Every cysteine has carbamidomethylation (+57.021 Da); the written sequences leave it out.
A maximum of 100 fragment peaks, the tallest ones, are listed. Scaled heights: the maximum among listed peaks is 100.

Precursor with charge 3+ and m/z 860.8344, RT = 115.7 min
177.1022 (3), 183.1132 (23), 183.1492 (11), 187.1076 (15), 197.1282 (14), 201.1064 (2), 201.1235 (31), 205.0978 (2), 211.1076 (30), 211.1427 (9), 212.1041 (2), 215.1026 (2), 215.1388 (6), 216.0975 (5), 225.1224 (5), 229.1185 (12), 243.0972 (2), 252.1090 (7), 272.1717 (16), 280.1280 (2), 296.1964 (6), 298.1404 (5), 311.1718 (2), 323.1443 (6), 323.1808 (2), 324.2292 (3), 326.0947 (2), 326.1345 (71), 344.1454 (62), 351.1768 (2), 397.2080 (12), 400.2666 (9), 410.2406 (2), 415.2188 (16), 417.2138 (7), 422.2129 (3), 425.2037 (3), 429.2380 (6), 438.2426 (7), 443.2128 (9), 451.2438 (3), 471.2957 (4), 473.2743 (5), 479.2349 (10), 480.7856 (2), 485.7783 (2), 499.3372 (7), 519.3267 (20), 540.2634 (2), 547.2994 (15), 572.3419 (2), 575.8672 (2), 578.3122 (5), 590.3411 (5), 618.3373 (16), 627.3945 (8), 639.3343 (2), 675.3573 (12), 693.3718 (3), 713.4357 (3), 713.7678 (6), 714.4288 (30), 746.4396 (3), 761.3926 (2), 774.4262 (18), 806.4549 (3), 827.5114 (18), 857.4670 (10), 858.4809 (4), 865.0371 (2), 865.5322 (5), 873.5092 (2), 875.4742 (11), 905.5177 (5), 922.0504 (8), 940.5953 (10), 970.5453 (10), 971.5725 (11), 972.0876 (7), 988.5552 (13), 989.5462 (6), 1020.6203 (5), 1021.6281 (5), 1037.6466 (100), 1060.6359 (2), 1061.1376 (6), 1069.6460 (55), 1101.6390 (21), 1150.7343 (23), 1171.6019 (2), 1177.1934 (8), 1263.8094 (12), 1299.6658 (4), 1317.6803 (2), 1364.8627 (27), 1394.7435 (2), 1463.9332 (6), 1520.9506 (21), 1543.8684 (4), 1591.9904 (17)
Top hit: EVDVPVVGGHAGVTILPLLSQVKPR
Assignment confidence: 0.99
Formula: C117H198N32O33
Mass error: +0.6 ppm
Intensity explained: 71%
Bonds covered: 20 of 24
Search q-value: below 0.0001
Order taken from the database: E1-V2, G8-H10, P24-R25
Peak assignments:
y2	272.1717
y3	400.2666
y4	499.3372
y5	627.3945
y6	714.4288
y7	827.5114
y8	940.5953
y9	1037.6466
y9(2+)	519.3267
y10	1150.7343
y10(2+)	575.8672
y11	1263.8094
y12	1364.8627
y13	1463.9332
y14	1520.9506
y15	1591.9904
y18(2+)	922.0504
y21(2+)	1069.6460
b2	229.1185
b3	344.1454
b4	443.2128
b5	540.2634
b6	639.3343
b14	1317.6803
y9-NH3	1020.6203
y21-H2O(2+)	1060.6359
y21-NH3(2+)	1061.1376
b2-H2O	211.1076
b3-H2O	326.1345
b4-H2O	425.2037
b14-H2O	1299.6658
a2	201.1235
a4	415.2188
LP-CO internal	183.1492
VD-CO internal	187.1076
VP internal	197.1282
LP internal	211.1427
VD internal	215.1026
TI internal	215.1388
SQ internal	216.0975
GGH internal	252.1090
VPV internal	296.1964
GGHA internal	323.1443
ILP internal	324.2292
VGGH internal	351.1768
PVVGG internal	410.2406
PVVGGH internal	547.2994
y9-NH3 isotope	1021.6281

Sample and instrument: organism=Glycine max. Recorded for this sample: material: leaf; setting: growth chamber, vermiculite; time: 28 days after planting. The proteins had been digested by trypsin. Spectrometer: Q Exactive HF.